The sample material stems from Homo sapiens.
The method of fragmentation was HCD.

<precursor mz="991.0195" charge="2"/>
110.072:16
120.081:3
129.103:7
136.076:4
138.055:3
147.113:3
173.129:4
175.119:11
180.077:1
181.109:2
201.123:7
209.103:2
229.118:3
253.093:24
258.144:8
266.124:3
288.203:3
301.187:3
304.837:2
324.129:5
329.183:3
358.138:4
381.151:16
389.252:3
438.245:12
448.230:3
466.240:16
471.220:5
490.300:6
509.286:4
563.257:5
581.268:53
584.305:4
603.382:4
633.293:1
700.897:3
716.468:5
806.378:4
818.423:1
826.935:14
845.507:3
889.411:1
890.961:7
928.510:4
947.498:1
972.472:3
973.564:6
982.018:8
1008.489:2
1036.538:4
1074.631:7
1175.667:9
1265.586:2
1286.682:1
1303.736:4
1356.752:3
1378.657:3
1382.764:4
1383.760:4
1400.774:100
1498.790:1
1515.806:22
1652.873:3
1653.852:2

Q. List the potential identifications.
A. SLGAHDPQTTQELLTTLR - 99%

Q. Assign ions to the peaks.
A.
  110.072 immonium H
  173.129 a2
  175.119 y1
  181.109 AH-CO internal
  201.123 b2
  209.103 AH internal
  253.093 HD internal
  258.144 b3
  266.124 GAH internal
  288.203 y2
  301.187 a4
  324.129 AHD internal
  329.183 b4
  381.151 GAHD internal
  389.252 y3
  438.245 a5
  448.230 b5-H2O
  466.240 b5
  490.300 y4
  563.257 b6-H2O
  581.268 b6
  603.382 y5
  633.293 b12^2
  700.897 y12^2
  716.468 y6
  806.378 b8
  818.423 y14-NH3^2
  826.935 y14^2
  845.507 y7
  889.411 b9-H2O
  890.961 y16^2
  947.498 y17^2
  973.564 y8
  982.018 precursor-H2O^2
  1008.489 b10
  1074.631 y9
  1175.667 y10
  1265.586 b12
  1286.682 y11-NH3
  1303.736 y11
  1378.657 b13
  1382.764 y12-H2O
  1383.760 y12-NH3
  1400.774 y12
  1498.790 y13-NH3
  1515.806 y13
  1652.873 y14